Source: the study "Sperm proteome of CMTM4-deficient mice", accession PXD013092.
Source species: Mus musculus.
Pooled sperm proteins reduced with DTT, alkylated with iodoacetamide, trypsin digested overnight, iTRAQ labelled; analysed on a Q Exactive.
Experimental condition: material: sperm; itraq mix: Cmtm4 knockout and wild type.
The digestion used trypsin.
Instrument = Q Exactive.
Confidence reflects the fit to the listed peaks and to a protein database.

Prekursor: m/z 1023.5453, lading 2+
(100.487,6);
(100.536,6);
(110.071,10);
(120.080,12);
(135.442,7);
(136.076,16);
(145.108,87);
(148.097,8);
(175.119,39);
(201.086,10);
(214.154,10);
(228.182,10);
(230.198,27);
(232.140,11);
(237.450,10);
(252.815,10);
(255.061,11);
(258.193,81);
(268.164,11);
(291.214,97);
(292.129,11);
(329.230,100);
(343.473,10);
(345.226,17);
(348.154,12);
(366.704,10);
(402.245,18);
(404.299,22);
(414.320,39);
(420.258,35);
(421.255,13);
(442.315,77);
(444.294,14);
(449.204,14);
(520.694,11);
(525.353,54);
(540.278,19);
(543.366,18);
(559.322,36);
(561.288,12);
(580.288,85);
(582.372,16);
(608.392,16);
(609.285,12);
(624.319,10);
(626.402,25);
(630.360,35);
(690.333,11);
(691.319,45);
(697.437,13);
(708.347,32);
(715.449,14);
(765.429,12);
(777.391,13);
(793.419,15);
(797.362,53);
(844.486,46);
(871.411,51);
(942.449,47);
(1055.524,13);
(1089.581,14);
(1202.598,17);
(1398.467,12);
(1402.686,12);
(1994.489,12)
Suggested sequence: [iTRAQ4plex]-LALTTAEFLAYQC[Carbamidomethyl]EK[iTRAQ4plex]
Estimated confidence: 99%
Other possibilities: -
Chemical formula: C87[13C]6H148N20[15N]2O27S; Intensity explained: 68%; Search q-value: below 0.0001; Residues whose order the peaks leave open: none
What each peak is: {"291.214": "y1", "420.258": "y2", "580.288": "y3", "708.347": "y4", "871.411": "y5", "942.449": "y6", "1055.524": "y7", "1202.598": "y8", "1402.686": "y10", "258.193": "b1", "329.230": "b2", "442.315": "b3", "543.366": "b4", "715.449": "b6", "844.486": "b7", "402.245": "y2-H2O", "690.333": "y4-H2O", "691.319": "y4-NH3", "525.353": "b4-H2O", "626.402": "b5-H2O", "697.437": "b6-H2O", "230.198": "a1", "414.320": "a3", "201.086": "internal AE", "292.129": "internal YQ", "348.154": "internal AEF", "449.204": "internal TAEF", "120.080": "imm(F)", "136.076": "imm(Y)", "145.108": "tag ion"}